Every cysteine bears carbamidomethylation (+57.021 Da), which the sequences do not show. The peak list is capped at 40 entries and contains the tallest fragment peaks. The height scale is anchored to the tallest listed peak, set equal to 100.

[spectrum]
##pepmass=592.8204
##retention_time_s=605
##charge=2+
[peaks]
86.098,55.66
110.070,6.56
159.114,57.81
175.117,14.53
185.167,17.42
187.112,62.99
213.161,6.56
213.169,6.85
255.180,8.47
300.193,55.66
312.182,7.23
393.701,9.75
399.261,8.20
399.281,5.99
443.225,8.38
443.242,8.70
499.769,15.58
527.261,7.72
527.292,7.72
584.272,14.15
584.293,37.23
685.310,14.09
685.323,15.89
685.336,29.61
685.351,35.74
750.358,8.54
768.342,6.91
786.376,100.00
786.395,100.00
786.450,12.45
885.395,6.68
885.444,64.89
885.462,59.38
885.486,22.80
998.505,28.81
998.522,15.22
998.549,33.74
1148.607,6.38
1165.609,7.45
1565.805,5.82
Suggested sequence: SVIVTTGSQHR, 0.99
PTMs: none; Error: -4.0 ppm; Intensity explained: 53%; Backbone bonds with an ion: 8 of 10; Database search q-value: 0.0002; Taxon: Streptomyces globisporus
Peak identities:
* 175.117 = y1
* 312.182 = y2
* 527.261 = y4
* 584.293 = y5
* 685.336 = y6
* 786.376 = y7
* 393.701 = y7++
* 885.462 = y8
* 443.225 = y8++
* 998.549 = y9
* 499.769 = y9++
* 300.193 = b3
* 399.261 = b4
* 159.114 = a2
* 185.167 = int. VI-CO
* 213.161 = int. VI
* 86.098 = imm(L/I)
* 110.070 = imm(H)

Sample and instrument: This one is from Streptomyces globisporus. Sample details: material: mycelium; setting: rhizosphere isolate of wild medicinal plants; medium: ISP-4 broth; time: 3 days growth; extract: intracellular proteins, tryptic digest. Proteins were digested with trypsin. Measurements were performed with TripleTOF 5600 as the instrument.